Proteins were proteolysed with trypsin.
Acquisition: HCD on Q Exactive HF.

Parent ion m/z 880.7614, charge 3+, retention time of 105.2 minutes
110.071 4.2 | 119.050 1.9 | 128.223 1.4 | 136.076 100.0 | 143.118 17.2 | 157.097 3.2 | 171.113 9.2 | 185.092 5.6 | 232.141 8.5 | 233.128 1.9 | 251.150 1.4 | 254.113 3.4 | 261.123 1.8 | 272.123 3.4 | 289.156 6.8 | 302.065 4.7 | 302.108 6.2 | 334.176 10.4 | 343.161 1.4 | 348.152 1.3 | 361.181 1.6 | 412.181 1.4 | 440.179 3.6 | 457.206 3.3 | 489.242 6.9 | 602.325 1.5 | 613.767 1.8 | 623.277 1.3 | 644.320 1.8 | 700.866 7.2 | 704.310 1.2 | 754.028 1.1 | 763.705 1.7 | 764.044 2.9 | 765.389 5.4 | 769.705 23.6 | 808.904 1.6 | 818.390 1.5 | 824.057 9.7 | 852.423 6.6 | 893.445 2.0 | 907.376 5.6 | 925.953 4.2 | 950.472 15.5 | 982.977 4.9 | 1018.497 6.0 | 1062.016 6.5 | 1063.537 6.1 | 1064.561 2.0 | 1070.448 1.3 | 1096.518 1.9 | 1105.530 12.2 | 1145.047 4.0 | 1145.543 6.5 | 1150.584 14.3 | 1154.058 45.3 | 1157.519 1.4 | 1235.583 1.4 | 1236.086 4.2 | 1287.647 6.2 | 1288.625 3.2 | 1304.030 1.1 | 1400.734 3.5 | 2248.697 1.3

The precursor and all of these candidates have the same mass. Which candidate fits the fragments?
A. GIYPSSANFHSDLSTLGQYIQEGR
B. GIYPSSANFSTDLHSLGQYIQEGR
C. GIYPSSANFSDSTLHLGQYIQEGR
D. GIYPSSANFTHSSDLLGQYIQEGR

GIYPSSANFSTDLHSLGQYIQEGR, choice B. Counting the matched b and y ions gives 18 for A, 23 for B, 19 for C and 18 for D.

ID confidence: 0.99
Ion assignments: 110.071 is H immonium | 136.076 is Y immonium | 143.118 is a2 | 157.097 is int. PS-CO | 171.113 is b2 | 185.092 is int. PS | 232.141 is y2 | 233.128 is int. YP-CO | 251.150 is int. LH | 254.113 is int. PSS-H2O | 261.123 is int. YP | 272.123 is int. PSS | 334.176 is b3 | 343.161 is int. PSSA | 361.181 is y3 | 457.206 is int. PSSAN | 489.242 is y4 | 602.325 is y5 | 644.320 is y11 2+ | 700.866 is y12 2+ | 765.389 is y6 | 769.705 is y21 3+ | 808.904 is y14 2+ | 824.057 is y22 3+ | 852.423 is y15 2+ | 893.445 is y7 | 925.953 is y16 2+ | 950.472 is y8 | 982.977 is y17 2+ | 1018.497 is y18 2+ | 1062.016 is y19 2+ | 1096.518 is y20-H2O 2+ | 1105.530 is y20 2+ | 1145.047 is y21-H2O 2+ | 1145.543 is y21-NH3 2+ | 1150.584 is y10 | 1154.058 is y21 2+ | 1235.583 is y22 2+ | 1287.647 is y11 | 1400.734 is y12